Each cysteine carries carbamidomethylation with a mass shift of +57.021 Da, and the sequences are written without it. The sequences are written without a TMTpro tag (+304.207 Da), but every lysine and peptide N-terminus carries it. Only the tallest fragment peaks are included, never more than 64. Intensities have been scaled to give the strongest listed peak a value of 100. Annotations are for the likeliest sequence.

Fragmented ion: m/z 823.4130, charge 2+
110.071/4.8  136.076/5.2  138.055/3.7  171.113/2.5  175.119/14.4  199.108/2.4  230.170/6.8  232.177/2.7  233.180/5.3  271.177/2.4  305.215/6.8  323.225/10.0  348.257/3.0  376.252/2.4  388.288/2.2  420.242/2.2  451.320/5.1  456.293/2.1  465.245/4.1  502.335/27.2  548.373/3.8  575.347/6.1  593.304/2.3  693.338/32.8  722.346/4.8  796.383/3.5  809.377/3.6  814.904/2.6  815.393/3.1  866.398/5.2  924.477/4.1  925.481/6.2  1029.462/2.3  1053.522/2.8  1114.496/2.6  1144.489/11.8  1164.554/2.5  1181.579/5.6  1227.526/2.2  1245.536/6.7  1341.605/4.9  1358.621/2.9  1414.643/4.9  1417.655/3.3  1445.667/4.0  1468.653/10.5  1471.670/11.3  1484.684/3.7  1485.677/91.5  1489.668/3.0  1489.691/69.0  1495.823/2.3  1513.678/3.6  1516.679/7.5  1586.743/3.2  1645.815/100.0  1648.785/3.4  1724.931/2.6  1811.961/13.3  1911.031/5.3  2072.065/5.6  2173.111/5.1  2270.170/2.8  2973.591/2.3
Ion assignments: 175.119 [y(1)], 502.335 [y(4)], 924.477 [y(8)], 1053.522 [y(9)], 1181.579 [y(10)], 465.245 [b(1)], 593.304 [b(2)], 722.346 [b(3)], 809.377 [b(4)], 866.398 [b(5)], 1029.462 [b(6)], 1144.489 [b(7)], 1245.536 [b(8)], 1358.621 [b(9)], 271.177 [y(2)-17], 1164.554 [y(10)-17], 1227.526 [b(8)-18], 1341.605 [b(9)-17], 814.904 [prec-17^2+], 1645.815 [prec], 136.076 [imm Y], 305.215 [cleaved tag]
Peptide call: CQESGYDTILR
Assignment confidence: confident, 99%
Mods: only the fixed ones
Chemical formula: C63[13C]7H113N17[15N]2O24S
Theoretical neutral mass: 1644.8102 Da
Precursor mass error: +0.8 ppm
Cleavages seen: 10 of 10
Source protein: Guanylate cyclase soluble subunit beta-1 (Gucy1b1, P20595)
Neutral mass: 1644.811 Da
Specificity: one end was not made by the enzyme

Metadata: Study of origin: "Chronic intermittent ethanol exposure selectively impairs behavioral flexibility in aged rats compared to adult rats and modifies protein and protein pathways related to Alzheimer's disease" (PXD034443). The sample was prepared from Rattus norvegicus. Conditions of this sample: material: hippocampus; time: aged (70 weeks old at start); tmt mix: ethanol gavage and water gavage rats; fraction: 16. The digestion used trypsin. The instrument in this experiment was Q Exactive HF.